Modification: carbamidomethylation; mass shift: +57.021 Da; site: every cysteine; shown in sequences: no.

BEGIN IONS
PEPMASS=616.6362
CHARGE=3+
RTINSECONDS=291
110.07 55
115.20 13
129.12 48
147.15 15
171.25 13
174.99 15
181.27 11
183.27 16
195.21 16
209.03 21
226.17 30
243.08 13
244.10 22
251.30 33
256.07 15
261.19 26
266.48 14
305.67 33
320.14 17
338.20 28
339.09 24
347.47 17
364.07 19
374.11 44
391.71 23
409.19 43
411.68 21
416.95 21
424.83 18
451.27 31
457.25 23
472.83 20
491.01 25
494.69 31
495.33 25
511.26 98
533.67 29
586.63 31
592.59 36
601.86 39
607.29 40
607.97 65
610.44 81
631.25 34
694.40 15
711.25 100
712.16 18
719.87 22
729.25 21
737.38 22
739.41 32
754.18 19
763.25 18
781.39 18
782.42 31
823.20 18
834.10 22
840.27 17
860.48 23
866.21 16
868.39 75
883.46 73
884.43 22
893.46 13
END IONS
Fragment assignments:
mz,ion
147.15,y_1
261.19,y_2
374.11,y_3
511.26,y_4
711.25,y_6
782.42,y_7
391.71,y_7²⁺
883.46,y_8
491.01,y_9²⁺
244.10,b_2
495.33,b_4
305.67,b_5²⁺
739.41,b_6
868.39,b_7
533.67,b_9²⁺
409.19,b_11³⁺
129.12,y_1-H2O
243.08,y_2-H2O
694.40,y_6-NH3
110.07,H immonium
712.16,y_6 13C
884.43,y_8 13C
Match: DKNHDEEPTASIHLNK, 0.99
Precursor error: +3.1 ppm | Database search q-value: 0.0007 | Precursor neutral mass: 1846.887 Da

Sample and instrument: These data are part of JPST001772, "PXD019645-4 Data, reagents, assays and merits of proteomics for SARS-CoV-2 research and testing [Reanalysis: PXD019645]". Spectral libraries for DIA and PRM assays of viral proteins were also generated. Digestion was done with trypsin. Data acquired on Orbitrap Fusion Lumos. Fragment tolerance: 0.5 m/z.